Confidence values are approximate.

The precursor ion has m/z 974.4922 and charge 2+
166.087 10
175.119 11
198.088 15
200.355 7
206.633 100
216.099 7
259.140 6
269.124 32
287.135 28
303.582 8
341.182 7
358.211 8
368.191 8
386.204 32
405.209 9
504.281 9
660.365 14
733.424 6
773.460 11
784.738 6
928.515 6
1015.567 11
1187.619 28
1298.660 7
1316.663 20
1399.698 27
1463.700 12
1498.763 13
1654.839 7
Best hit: AGSAVVM(+15.99)EGDEILGVVTER - firm, 99%
Molecular formula: C81H138N22O31S
Precursor mass error: +4.1 ppm
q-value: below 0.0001
Protein match: Inosine-5'-monophosphate dehydrogenase related protein II (PF1953, Q8TZN4)
Species: Pyrococcus furiosus
Precursor neutral mass: 1946.970 Da
Stretches of unproven order: A1-S3, G9-D10, E11-I12, G14-V15, T17-E18
Peak assignments: 175.119 (y(1)); 405.209 (y(3)); 504.281 (y(4)); 660.365 (y(6)); 773.460 (y(7)); 1015.567 (y(9)); 1187.619 (y(11)); 1316.663 (y(12)); 1463.700 (y(13)); 216.099 (b(3)); 287.135 (b(4)); 386.204 (b(5)); 1298.660 (y(12)-H2O); 1399.698 (y(13)-CH4SO); 198.088 (b(3)-H2O); 269.124 (b(4)-H2O); 368.191 (b(5)-H2O); 259.140 (a(4)); 358.211 (a(5))

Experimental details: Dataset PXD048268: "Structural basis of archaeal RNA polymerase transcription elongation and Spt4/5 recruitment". Sampled organism(s): Pyrococcus furiosus. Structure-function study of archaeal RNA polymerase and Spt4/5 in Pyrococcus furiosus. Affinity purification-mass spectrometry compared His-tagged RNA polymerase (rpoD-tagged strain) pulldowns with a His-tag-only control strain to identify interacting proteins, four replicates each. Conditions of this sample: material: His-tag affinity eluate from cell lysate; genotype: His-tagged rpoD (RNA polymerase subunit D); treatment: pulldown bait: His-tagged RNA polymerase; time: 12 hours growth; medium: half-strength SME with yeast extract, peptone, pyruvate; setting: 95 °C, anaerobic. For digestion, trypsin was used. Run on Q Exactive HF.